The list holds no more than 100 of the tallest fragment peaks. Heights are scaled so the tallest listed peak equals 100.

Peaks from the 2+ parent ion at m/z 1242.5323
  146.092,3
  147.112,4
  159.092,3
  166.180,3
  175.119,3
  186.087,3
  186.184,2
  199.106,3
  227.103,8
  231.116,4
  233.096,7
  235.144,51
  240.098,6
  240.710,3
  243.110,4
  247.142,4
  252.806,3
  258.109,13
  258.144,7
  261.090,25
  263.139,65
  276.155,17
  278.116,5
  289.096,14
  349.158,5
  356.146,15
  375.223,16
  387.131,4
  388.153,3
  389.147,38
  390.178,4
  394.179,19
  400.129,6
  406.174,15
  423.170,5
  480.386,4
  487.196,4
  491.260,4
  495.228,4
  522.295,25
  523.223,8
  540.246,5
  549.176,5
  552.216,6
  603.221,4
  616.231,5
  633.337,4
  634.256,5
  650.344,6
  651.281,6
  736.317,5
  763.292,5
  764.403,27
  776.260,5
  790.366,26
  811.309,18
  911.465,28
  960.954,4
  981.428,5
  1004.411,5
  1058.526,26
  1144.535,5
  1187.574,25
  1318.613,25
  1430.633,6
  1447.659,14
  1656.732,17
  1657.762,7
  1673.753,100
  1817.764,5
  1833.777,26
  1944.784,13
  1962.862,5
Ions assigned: 147.112 -> y1, 199.106 -> int. PE-CO, 227.103 -> int. PE, 231.116 -> int. VM, 233.096 -> int. ME-CO, 235.144 -> a2, 240.098 -> int. EQ-H2O, 243.110 -> int. NQ, 247.142 -> int. FV, 258.109 -> int. EQ, 258.144 -> y2-H2O, 261.090 -> int. ME, 263.139 -> b2, 276.155 -> y2, 289.096 -> int. QC[Carbamidomethyl], 356.146 -> int. PEE, 375.223 -> y3, 387.131 -> int. C[Carbamidomethyl]PE, 389.147 -> int. MEQ, 390.178 -> int. FNQ, 394.179 -> b3, 495.228 -> a4, 522.295 -> y4, 523.223 -> b4, 549.176 -> int. MEQC[Carbamidomethyl], 616.231 -> int. PEEME, 634.256 -> b5-NH3, 650.344 -> y5, 651.281 -> b5, 763.292 -> int. PEEMEF, 764.403 -> y6, 811.309 -> b6, 911.465 -> y7, 981.428 -> y15++, 1058.526 -> y8, 1187.574 -> y9, 1318.613 -> y10, 1430.633 -> y11-NH3, 1447.659 -> y11, 1656.732 -> y13-NH3, 1673.753 -> y13, 1833.777 -> y14, 1944.784 -> b15-H2O
Peptide matches:
1. YVMEQC[Carbamidomethyl]PEEMEFFNQFVEK, probability 99%
Formula: C111H158N24O35S3
Error: +0.7 ppm
Cleavages seen: 16 of 18
Source protein: Asparagine--tRNA ligase (asnS, Q6MP15)
Protein positions: 324-342
Species: Bdellovibrio bacteriovorus
Precursor neutral mass: 2483.050 Da
Order not fixed by the main ion series: Y1-V2, P7-E8

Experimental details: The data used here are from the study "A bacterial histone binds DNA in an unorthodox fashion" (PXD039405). Conditions of this sample: organism: Bdellovibrio bacteriovorus; material: cells; extract: whole cell extract; method: Q Exactive, HCD, 120 min gradient. Protease for the digest: trypsin. The fragments were produced by HCD.